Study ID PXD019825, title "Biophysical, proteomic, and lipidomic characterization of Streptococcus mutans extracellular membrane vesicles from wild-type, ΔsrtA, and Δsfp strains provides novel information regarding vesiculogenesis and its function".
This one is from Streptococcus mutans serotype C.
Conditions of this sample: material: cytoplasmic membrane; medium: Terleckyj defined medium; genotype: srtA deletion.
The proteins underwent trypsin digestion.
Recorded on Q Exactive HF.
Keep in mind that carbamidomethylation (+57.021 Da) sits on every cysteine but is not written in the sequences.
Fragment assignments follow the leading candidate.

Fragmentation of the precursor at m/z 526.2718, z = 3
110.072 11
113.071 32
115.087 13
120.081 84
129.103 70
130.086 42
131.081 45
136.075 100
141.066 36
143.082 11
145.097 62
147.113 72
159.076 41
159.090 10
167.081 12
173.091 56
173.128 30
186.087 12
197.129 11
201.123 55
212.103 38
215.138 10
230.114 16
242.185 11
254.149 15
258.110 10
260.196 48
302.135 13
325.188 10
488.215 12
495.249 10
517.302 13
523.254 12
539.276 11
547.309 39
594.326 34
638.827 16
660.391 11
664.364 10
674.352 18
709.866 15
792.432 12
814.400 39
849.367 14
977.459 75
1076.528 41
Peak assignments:
115.087: internal-AA-CO
120.081: imm. F
129.103: y1-H2O
130.086: y1-NH3
131.081: a2
136.075: imm. Y
141.066: b2-H2O
143.082: internal-AA
145.097: internal-TA-CO
147.113: y1
159.076: b2
173.091: internal-TA
173.128: internal-SI-CO
201.123: internal-SI
212.103: b3-H2O
230.114: b3
242.185: y2-H2O
260.196: y2
539.276: y4
638.827: y11²⁺
674.352: y12²⁺
709.866: y13²⁺
814.400: y7
977.459: y8
1076.528: y9
Leading candidate: GTAASIVYGAFEQIK with a sodium ion in place of a proton (+21.982 Da) (unlocalised)
Assignment confidence: 90%
Other candidates: none in contention
Protein match: Small ribosomal subunit protein uS7 (rpsG, Q8DVV5); Protein positions: 37-51; Taxon: Streptococcus mutans; Precursor neutral mass: 1575.794 Da